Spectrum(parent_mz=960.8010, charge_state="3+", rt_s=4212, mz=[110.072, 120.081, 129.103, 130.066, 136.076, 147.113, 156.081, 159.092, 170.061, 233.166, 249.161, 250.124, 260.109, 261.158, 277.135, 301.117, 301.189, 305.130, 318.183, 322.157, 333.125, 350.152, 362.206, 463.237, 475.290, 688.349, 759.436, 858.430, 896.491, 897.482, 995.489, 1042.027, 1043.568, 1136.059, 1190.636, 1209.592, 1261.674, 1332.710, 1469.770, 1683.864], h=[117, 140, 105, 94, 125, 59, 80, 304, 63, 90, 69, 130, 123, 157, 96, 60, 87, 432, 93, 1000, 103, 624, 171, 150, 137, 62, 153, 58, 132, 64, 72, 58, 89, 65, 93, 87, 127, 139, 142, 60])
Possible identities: {"WYLFGMGNEVDVHAAFFHGQVLTNK": "99%"}
Modified residues: none
Theoretical neutral mass: 2879.3854 Da
Precursor error: -1.5 ppm
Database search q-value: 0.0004
Protein: Ceruloplasmin (LOC113918504, A0A6J2CL08)
Position in protein: 282-306
Organism: Zalophus californianus
Observed mass: 2879.381 Da
Residues the ladder does not order: W1-Y2, G5-M6, G7-V10, D11-V12, G19-V21
Labelled peaks:
110.07,imm H
120.08,imm F
129.10,y1-H2O
136.08,imm Y
147.11,y1
159.09,imm W
261.16,y2
301.12,int GNE
318.18,int LFG
322.16,a2
350.15,b2
362.21,y3
463.24,b3
475.29,y4
759.44,y7
896.49,y8
1042.03,y19²⁺
1043.57,y9
1136.06,y21²⁺
1190.64,y10
1209.59,y22²⁺
1261.67,y11
1332.71,y12
1469.77,y13
1683.86,y15

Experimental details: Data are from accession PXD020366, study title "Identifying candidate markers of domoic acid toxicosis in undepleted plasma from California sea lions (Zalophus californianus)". Sample organism: Zalophus californianus. Re-analysis of undepleted plasma from California sea lions with or without chronic domoic acid toxicosis, to find candidate protein markers of the disease. 31 plasma samples (14 with toxicosis, 17 without) were analysed in randomized order by label-free shotgun proteomics, with a pooled sample as technical replicate. Conditions of this sample: material: plasma, undepleted. Proteolysis was carried out with trypsin. Note that the instrument was Orbitrap Fusion Lumos.